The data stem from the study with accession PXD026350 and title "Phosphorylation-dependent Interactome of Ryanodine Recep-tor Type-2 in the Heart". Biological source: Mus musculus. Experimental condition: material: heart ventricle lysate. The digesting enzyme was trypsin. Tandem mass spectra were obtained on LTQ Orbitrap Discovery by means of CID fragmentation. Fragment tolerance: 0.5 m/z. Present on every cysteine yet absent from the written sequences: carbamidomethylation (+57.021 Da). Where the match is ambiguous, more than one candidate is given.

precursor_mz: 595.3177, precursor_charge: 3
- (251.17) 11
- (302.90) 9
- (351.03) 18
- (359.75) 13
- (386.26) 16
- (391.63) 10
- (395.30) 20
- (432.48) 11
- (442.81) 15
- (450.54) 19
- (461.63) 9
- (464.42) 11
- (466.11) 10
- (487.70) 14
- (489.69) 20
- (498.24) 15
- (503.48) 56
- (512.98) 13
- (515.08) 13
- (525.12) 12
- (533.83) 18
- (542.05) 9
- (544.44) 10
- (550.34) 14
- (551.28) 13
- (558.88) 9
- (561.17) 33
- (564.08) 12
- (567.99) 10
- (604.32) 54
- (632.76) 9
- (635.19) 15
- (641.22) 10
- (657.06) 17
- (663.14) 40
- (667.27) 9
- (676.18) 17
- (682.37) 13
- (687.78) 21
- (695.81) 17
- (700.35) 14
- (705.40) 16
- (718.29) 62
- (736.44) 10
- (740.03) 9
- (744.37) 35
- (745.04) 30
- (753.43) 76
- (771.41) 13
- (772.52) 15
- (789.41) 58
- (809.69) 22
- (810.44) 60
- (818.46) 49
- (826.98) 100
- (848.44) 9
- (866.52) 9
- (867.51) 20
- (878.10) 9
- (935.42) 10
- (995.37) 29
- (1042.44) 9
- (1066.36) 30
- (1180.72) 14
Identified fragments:
503.48  y4
604.32  y5
718.29  y6
359.75  y6(2+)
789.41  y7
395.30  y7(2+)
487.70  y9(2+)
561.17  y10(2+)
695.81  y12(2+)
464.42  y12(3+)
753.43  y13(2+)
826.98  y14(2+)
550.34  b4
663.14  b5
810.44  b6
867.51  b7
995.37  b8
498.24  b8(2+)
1066.36  b9
533.83  b9(2+)
641.22  b11(2+)
700.35  y6-H2O
251.17  a2
302.90  y5(2+) or y2
Candidates, best first:
* MFDRIFGQANTSLKR: 99%
Precursor mass error: +6.4 ppm; Share of listed intensity explained: 57%; Backbone bonds with an ion: 11 of 14; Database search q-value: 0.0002; Source protein: Long-chain-fatty-acid--CoA ligase 1 (Acsl1, P41216); Residues: 374-388; Order not fixed by the main ion series: S12-R15